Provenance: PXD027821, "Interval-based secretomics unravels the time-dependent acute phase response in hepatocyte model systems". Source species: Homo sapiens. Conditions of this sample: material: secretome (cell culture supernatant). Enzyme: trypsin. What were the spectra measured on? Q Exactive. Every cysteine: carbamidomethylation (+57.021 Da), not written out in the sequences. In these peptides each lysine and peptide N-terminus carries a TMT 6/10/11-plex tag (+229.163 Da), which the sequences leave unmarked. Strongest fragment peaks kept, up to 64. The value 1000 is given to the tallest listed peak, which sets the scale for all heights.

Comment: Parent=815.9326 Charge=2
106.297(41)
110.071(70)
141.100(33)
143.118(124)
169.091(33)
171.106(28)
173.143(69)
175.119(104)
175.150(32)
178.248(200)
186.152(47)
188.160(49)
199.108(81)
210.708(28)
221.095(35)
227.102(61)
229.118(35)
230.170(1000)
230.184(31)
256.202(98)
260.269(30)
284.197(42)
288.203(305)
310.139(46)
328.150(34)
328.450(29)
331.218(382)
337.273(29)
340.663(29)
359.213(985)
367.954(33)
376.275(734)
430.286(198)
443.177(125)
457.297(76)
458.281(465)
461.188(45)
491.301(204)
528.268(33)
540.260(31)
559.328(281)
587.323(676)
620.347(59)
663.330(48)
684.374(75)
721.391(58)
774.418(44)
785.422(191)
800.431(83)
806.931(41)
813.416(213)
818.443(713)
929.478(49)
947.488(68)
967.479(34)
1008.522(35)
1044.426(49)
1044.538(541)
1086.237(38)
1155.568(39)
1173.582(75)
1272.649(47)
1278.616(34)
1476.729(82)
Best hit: EVEPEPTEDK
Conf.: almost certain, 99%
Modified residues: only the fixed ones; Molecular formula: C65[13C]8H117N13[15N]2O26; Theoretical neutral mass: 1629.8503 Da; Share of listed intensity explained: 79%; Bonds covered: 9 of 9; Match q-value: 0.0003; From protein: Eukaryotic translation initiation factor 2 subunit 2 (EIF2S2, P20042); Measured neutral mass: 1629.851 Da; Order taken from the database: none
Annotated peaks:
199.108 int. PT
227.102 int. EP
229.118 int. VE
230.170 tag ion
310.139 int. EPT-18
328.150 int. EPT
331.218 a1
359.213 b1
376.275 y1
430.286 a2
443.177 int. PTED
458.281 b2
491.301 y2
559.328 a3
587.323 b3
620.347 y3
684.374 b4
721.391 y4
785.422 a5
800.431 y5-18
806.931 precursor-18^2
813.416 b5
818.443 y5
929.478 y6-18
947.488 y6
1044.538 y7
1155.568 y8-18
1173.582 y8
1272.649 y9